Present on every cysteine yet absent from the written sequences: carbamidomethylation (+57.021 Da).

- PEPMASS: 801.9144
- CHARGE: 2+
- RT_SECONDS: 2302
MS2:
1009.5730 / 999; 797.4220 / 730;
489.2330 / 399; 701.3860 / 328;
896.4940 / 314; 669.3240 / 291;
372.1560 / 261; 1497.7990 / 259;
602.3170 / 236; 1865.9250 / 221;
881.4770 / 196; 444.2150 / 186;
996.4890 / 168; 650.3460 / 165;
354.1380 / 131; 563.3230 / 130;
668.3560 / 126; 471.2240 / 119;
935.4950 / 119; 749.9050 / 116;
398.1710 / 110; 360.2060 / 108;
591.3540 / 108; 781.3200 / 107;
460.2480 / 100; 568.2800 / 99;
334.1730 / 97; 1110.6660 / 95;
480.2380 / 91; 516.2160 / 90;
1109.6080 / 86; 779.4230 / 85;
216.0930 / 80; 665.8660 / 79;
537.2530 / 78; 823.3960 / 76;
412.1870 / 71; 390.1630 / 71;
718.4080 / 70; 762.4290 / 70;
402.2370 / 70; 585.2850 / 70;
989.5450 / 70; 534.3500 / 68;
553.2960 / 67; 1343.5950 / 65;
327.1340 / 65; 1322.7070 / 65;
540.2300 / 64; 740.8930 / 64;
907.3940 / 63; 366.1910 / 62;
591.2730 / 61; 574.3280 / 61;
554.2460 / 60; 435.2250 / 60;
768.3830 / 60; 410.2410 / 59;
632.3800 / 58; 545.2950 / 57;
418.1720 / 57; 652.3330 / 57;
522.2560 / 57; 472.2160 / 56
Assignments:
460.2480,b4+
701.3860,y7-NH3+
718.4080,y7+
881.4770,y8+
996.4890,y9+
Possible sequences:
#1 AQLFFDYADSGLKK: 90%
PTMs: none
Calculated monoisotopic mass: 1601.8090 Da
Precursor mass error: +3.3 ppm
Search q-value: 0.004
Neutral mass: 1601.814 Da
Order not shown by the fragments: A1-F4, A8-K14

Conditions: The sample derives from Flavobacterium johnsoniae. Digestion was done with trypsin. Instrument | timsTOF Pro.